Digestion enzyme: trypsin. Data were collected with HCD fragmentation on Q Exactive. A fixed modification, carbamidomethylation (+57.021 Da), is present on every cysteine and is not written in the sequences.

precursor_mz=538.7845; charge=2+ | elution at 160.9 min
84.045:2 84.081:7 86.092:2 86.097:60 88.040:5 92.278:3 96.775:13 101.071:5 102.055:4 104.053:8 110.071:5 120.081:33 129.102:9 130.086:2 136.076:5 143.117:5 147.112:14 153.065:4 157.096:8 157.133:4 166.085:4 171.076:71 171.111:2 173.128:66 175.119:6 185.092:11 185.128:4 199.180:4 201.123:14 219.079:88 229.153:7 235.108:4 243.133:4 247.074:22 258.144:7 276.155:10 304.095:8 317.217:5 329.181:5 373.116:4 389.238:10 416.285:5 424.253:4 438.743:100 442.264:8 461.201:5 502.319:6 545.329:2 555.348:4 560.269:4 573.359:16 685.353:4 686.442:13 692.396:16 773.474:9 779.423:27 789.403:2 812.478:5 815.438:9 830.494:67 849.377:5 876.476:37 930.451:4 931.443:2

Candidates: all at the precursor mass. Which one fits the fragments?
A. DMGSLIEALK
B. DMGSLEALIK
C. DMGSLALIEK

Candidate C, DMGSLALIEK. Count of matched b and y ions: 8 for A, 8 for B and 11 for C.

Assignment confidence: almost certain
Assigned peaks: 147.112 -> y1; 276.155 -> y2; 389.238 -> y3; 502.319 -> y4; 573.359 -> y5; 686.442 -> y6; 773.474 -> y7; 830.494 -> y8; 247.074 -> b2; 304.095 -> b3; 930.451 -> b9; 129.102 -> y1-H2O; 130.086 -> y1-NH3; 258.144 -> y2-H2O; 555.348 -> y5-H2O; 812.478 -> y8-H2O; 373.116 -> b4-H2O; 88.040 -> a1; 219.079 -> a2; 329.181 -> GSLA internal; 84.045 -> Imm-E-H2O; 84.081 -> Imm-K-NH3; 86.097 -> Imm-L/I; 102.055 -> Imm-E; 104.053 -> Imm-M